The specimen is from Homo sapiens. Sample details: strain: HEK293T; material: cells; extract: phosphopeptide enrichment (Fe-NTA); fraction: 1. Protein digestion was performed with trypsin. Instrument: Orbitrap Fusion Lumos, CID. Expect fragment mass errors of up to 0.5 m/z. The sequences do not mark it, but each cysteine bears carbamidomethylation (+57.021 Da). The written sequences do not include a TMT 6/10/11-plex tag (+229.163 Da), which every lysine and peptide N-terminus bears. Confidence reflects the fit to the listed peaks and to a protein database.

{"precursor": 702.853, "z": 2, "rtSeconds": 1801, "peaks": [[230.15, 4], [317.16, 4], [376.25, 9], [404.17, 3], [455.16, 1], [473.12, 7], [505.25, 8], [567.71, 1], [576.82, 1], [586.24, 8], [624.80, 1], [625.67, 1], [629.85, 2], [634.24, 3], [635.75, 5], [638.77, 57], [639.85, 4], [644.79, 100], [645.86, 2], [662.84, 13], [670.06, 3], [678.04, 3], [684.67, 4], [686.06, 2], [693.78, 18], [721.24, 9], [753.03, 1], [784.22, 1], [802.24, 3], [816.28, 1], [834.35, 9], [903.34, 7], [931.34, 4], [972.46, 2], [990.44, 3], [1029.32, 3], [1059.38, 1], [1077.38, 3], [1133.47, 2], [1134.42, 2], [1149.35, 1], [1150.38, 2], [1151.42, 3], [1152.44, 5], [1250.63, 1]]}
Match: SSS[+79.9663]ISEEK 95%
Molecular formula: C50[13C]8H100N11[15N]2O24P
Explained intensity: 30%
Backbone bonds with an ion: 7 of 7
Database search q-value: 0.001
Taxon: Homo sapiens
Precursor neutral mass: 1403.691 Da
Identified fragments:
317.16,b1
376.25,y1
404.17,b2
473.12,b3-H3PO4
505.25,y2
586.24,b4-H3PO4
634.24,y3
693.78,parent-H2O++
721.24,y4
802.24,b6-H3PO4
834.35,y5
903.34,y6-H3PO4
931.34,b7-H3PO4
990.44,y7-H3PO4
1029.32,b7